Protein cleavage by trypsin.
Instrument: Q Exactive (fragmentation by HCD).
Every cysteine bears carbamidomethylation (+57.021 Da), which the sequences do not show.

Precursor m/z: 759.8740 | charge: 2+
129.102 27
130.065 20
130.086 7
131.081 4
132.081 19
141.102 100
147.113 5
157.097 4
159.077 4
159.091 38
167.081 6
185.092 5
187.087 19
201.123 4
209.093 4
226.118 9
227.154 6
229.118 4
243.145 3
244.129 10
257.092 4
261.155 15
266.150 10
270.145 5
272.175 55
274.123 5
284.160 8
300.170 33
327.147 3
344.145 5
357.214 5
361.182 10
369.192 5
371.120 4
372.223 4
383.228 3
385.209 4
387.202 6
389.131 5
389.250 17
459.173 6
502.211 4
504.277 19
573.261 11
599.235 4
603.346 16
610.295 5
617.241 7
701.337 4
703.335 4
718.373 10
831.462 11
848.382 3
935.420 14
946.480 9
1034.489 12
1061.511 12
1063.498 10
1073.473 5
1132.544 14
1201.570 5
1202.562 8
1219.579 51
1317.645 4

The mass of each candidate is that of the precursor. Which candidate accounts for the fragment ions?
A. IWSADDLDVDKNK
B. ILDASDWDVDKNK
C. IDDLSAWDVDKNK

A.

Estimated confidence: 0.99
What each peak is:
129.102 → y1-H2O
130.086 → y1-NH3
131.081 → int. SA-CO
147.113 → y1
159.077 → int. SA
159.091 → imm(W)
201.123 → int. DL-CO
229.118 → int. DL
243.145 → y2-H2O
244.129 → y2-NH3
261.155 → y2
272.175 → a2
300.170 → b2
344.145 → int. DDL
369.192 → b3-H2O
372.223 → y3-NH3
387.202 → b3
389.131 → int. SADD
389.250 → y3
459.173 → int. DDLD
504.277 → y4
573.261 → b5
603.346 → y5
610.295 → y11++
703.335 → y12++
718.373 → y6
831.462 → y7
946.480 → y8
1061.511 → y9
1132.544 → y10
1201.570 → y11-H2O
1202.562 → y11-NH3
1219.579 → y11